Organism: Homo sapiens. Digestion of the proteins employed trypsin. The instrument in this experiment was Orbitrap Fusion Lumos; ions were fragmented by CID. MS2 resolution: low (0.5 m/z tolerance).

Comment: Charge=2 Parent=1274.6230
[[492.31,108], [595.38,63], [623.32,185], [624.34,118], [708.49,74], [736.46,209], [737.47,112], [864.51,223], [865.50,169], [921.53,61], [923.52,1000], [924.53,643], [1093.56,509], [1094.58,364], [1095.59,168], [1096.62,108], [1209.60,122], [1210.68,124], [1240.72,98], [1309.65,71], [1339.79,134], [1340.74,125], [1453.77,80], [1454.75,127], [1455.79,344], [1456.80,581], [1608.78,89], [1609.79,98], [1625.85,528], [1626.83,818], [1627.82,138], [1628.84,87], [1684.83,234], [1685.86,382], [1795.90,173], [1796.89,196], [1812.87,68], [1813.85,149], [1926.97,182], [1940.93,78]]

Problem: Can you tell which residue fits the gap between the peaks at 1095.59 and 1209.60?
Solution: The step is 114.01; asparagine (N) has residue mass 114.04 and matches it.

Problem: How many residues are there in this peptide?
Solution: 22 residues in total.

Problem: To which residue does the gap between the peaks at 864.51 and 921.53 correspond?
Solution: For a gap of 57.02, the match is glycine (G), with residue mass 57.02.

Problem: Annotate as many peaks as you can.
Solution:
mz,ion
923.52,y9
1095.59,y11 +GD
1209.60,y12 +N
1455.79,y14 +FV
1627.82,y16 +GD
1684.83,y17 +G
492.31,b2 +[+229.1629]-DF
623.32,b3 +M
736.46,b4 +I
864.51,b5 +Q
921.53,b6 +G
1093.56,b8 +GD
1240.72,b9 +F
1339.79,b10 +V
1453.77,b11 +N
1625.85,b13 +GD
1609.79,y16-H2O
1795.90,y18-NH3
1608.78,b13-NH3
595.38,a3
737.47,b4 isotope
924.53,y9 isotope
1094.58,b8 isotope
1096.62,y11 isotope
1340.74,b10 isotope
1628.84,y16 isotope
1796.89,y18-NH3 isotope

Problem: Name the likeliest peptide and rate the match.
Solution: [+229.1629]-DFMIQGGDFVNGDGTGVASIYR [0.99]

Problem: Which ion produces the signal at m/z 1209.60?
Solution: Assignment for m/z 1209.60: y12, i.e. the last 12 residues (NGDGTGVASIYR), charge 1+.

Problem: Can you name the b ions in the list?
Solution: b2, b3, b4, b5, b6, b8, b9, b10, b11 and b13.

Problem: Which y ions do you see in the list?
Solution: y9, y11, y12, y14, y16 and y17.